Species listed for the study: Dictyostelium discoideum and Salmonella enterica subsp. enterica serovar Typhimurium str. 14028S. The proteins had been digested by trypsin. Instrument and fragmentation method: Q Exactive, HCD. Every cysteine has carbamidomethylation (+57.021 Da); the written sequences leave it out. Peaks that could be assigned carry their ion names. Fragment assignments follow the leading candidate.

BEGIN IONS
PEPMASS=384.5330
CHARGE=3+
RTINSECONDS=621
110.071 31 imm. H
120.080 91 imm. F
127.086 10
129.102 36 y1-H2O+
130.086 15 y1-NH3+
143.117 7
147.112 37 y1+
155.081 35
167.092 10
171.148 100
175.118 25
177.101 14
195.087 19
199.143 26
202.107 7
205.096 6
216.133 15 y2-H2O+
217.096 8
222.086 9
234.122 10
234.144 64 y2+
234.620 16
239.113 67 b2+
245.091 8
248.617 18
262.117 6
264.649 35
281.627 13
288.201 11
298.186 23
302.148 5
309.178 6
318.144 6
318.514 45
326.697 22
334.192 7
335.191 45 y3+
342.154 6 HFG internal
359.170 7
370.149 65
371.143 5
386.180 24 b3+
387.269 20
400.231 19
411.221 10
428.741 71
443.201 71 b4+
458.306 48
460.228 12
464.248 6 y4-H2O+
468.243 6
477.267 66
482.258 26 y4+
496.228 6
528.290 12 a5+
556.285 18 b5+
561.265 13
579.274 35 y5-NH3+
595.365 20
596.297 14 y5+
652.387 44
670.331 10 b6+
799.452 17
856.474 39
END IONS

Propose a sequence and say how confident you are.
THFGINFTSK
Reliability: 99%
Probable co-eluting peptide: VVPGFGHAVLR [z=3] - 175.12 [y1+] | 199.14 [b2+] | 288.20 [y2+] | 387.27 [y3+] | 458.31 [y4+] | 595.37 [y5+] | 652.39 [y6+] | 799.45 [y7+] | 856.47 [y8+]